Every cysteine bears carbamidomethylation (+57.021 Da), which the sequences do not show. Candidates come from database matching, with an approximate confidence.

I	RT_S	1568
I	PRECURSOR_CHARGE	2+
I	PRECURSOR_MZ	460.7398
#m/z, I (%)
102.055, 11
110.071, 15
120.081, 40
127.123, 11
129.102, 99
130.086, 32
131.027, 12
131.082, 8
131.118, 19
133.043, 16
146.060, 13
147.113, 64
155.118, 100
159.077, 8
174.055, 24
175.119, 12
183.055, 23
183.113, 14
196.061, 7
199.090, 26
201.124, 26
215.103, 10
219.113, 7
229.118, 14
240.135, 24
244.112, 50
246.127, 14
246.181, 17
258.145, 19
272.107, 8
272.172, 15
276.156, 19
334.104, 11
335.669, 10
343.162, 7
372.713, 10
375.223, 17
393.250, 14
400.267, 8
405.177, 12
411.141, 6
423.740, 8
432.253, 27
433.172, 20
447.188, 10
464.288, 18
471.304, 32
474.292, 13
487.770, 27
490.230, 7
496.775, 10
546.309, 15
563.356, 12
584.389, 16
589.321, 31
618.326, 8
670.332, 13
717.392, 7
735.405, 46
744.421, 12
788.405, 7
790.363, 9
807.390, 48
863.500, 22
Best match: IW(diox)DVVEK
Reliability: fairly high
Molecular formula: C42H65N9O14; Monoisotopic mass: 919.4651 Da; Intensity explained: 30%; Backbone bonds with an ion: 6 of 6
Matched peaks: E immonium (102.055) | y1-H2O (129.102) | y1-NH3 (130.086) | y1 (147.113) | y2-H2O (258.145) | y2 (276.156) | y3 (375.223) | int. W(diox)DV (433.172) | b3 (447.188) | y4 (474.292) | y5 (589.321) | y6-NH3 (790.363) | y6 (807.390)

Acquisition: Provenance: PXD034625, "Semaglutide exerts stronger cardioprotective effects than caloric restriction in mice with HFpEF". Source organism: Mus musculus. Conditions of this sample: material: blood plasma. Digestion: trypsin. The experiment used HCD for fragmentation.